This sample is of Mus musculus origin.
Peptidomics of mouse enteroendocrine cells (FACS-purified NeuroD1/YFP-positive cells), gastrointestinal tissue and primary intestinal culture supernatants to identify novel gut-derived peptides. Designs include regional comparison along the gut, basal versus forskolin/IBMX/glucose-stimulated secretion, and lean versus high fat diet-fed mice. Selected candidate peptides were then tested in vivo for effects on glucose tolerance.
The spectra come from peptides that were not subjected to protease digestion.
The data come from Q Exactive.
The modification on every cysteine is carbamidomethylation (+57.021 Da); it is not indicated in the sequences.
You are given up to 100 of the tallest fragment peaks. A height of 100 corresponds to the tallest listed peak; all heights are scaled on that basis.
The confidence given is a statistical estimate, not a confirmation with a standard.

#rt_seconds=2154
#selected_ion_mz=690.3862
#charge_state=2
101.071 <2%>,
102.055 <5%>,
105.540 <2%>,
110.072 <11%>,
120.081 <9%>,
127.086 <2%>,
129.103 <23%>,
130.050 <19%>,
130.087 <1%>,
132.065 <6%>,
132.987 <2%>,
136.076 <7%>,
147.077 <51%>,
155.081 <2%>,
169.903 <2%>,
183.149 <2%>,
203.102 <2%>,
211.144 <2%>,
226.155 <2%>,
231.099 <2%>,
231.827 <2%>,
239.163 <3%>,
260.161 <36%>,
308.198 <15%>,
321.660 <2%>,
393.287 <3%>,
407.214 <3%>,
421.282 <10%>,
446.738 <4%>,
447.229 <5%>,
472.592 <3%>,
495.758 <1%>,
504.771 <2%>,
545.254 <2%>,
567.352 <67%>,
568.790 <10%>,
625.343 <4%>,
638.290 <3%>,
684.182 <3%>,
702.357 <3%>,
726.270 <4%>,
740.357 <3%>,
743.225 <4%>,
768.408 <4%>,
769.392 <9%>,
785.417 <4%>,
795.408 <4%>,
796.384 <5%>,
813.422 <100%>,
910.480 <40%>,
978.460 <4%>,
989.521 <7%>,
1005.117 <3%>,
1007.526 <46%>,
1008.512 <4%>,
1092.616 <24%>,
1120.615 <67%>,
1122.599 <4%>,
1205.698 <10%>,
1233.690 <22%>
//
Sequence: LQREATNPPIIQ
Match probability: 90%
Calculated mass: 1378.7569 Da
Error: +0.7 ppm
Explained intensity: 78%
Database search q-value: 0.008
Source protein: Protein disulfide-isomerase A3 (Pdia3, P27773)
Protein positions: 480-491
Observed mass: 1378.758 Da
Residues the ladder does not order: L1-N7
Ion assignments:
101.071  imm. Q
102.055  imm. E
130.050  y1-NH3
147.077  y1
183.149  internal PI-CO
211.144  internal PI
260.161  y2
308.198  internal PPI
407.214  b7(2+)
421.282  internal PPII
446.738  b8-H2O(2+)
447.229  b8-NH3(2+)
495.758  b9-NH3(2+)
567.352  y5
795.408  b7-H2O
796.384  b7-NH3
813.422  b7
910.480  b8
989.521  b9-H2O
1007.526  b9
1092.616  a10
1120.615  b10
1205.698  a11
1233.690  b11